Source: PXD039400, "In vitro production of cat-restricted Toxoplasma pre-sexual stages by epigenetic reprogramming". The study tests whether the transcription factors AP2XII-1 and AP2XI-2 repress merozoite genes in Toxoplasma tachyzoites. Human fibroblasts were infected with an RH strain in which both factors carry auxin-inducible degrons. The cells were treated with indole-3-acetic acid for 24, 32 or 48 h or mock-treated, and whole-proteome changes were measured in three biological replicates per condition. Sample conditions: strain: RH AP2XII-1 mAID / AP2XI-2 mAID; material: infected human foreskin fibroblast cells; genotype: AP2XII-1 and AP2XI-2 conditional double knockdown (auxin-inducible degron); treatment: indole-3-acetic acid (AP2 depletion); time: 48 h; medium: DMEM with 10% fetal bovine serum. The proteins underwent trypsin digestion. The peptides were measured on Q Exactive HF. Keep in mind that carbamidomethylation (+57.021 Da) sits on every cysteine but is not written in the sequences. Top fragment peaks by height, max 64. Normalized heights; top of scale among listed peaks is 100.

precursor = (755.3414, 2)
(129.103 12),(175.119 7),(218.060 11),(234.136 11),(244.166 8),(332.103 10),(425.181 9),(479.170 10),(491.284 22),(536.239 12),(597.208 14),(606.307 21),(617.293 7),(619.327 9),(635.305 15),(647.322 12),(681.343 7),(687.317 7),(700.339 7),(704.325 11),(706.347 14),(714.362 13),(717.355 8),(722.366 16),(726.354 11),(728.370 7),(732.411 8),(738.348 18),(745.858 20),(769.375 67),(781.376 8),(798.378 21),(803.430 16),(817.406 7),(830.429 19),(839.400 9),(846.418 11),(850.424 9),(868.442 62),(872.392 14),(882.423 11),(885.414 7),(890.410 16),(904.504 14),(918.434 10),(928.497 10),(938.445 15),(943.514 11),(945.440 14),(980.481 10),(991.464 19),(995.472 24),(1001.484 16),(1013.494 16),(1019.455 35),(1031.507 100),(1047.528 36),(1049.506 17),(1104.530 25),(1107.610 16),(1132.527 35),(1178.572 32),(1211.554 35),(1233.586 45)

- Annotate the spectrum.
  1031.507 = y8; 769.375 = y6; 868.442 = y7; 1178.572 = y9; 491.284 = y4; 606.307 = y5; 1013.494 = y8-H2O; 536.239 = int. YDKE; 129.103 = y1-H2O; 218.060 = b2; 479.170 = b4; 332.103 = b3; 850.424 = y7-H2O; 425.181 = int. NFY

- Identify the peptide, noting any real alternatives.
  GCNFYVYDKESK (confident)